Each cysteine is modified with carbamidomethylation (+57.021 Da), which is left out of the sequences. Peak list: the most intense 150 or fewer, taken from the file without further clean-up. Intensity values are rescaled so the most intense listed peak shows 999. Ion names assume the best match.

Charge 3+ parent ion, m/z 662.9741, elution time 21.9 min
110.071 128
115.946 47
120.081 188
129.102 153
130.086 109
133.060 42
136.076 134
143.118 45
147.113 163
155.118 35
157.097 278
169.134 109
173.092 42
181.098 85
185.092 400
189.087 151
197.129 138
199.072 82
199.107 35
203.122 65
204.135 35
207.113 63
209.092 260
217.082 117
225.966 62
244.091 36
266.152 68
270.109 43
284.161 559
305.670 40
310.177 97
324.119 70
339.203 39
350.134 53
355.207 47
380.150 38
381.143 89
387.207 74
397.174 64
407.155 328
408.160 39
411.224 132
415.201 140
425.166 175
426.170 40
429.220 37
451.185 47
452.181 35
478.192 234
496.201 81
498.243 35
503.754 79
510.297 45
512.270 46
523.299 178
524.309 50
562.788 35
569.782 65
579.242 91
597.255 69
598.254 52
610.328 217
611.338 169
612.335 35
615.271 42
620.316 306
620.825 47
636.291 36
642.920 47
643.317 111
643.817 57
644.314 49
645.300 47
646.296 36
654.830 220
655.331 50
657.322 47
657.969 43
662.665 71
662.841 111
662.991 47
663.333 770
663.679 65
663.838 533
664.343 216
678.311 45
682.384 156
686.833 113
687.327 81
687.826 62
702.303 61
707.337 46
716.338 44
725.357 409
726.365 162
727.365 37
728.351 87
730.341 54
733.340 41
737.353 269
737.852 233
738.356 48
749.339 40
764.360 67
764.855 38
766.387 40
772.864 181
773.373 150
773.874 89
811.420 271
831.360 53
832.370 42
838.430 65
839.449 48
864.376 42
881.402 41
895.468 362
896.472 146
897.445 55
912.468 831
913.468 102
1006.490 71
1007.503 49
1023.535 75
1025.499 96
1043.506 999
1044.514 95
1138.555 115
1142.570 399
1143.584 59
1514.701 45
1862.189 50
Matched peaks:
ion	m/z
y7	725.36
y9	895.47
y14++	737.35
b2-H2O	209.09
internal-SFDQ	478.19
y14++ 13C	737.85
y6	610.33
Imm-F	120.08
y15++	772.86
y5	523.30
b4-H2O	425.17
y1	147.11
y7 13C	726.37
y1-H2O	129.10
y15++ 13C	773.37
y9 13C	896.47
Imm-H	110.07
y11	1138.56
y13++	686.83
y12++	643.32
y1-NH3	130.09
y15++ 13C2	773.87
y14-H2O++	728.35
b5-H2O	496.20
y10-NH3++	503.75
y10	1023.54
y10-NH3	1006.49
b3-H2O	324.12
b6-H2O	597.26
y15-NH3++	764.36
y11++	569.78
y8	838.43
b7	702.30
y12++ 13C	643.82
b8-H2O	831.36
internal-SFD	350.13
b6-H2O 13C	598.25
y12++ 13C2	644.31
y14++ 13C2	738.36
internal-TSFD	451.19
y3	355.21
y10++	512.27
y7-H2O	707.34
y13-NH3++	678.31
b6	615.27
b8-H2O 13C	832.37
y6++	305.67
b4-H2O 13C	426.17
y15-NH3++ 13C	764.86
y7 13C2	727.37
a2	199.11
Top candidate: EPDTATSFDQGLDSPAAHK - 99%
Mods: none; Monoisotopic mass: 1985.8967 Da; Error: +1.9 ppm; Cleavages seen: 13 of 18; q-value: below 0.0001; Neutral mass: 1985.900 Da; Order taken from the database: E1-T4, P15-A16, A17-H18
Likely also present: SPVMTEATVTYK (2+, m/z 663.83): b2 185.09, b3 284.16, y2 310.18, y3 411.22, b4 415.20, y4 510.30, y6 682.38, y7 811.42, y8 912.47, y9 1043.51

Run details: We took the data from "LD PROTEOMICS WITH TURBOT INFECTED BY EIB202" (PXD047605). The sample was taken from Scophthalmus maximus. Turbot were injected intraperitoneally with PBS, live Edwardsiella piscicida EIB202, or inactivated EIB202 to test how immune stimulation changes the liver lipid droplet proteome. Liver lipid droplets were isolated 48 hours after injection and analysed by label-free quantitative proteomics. Sample details: material: liver lipid droplets; time: 48 hours post-injection; treatment: PBS injection (control). Digestion protease: trypsin. Recorded with HCD fragmentation (instrument: Q Exactive HF).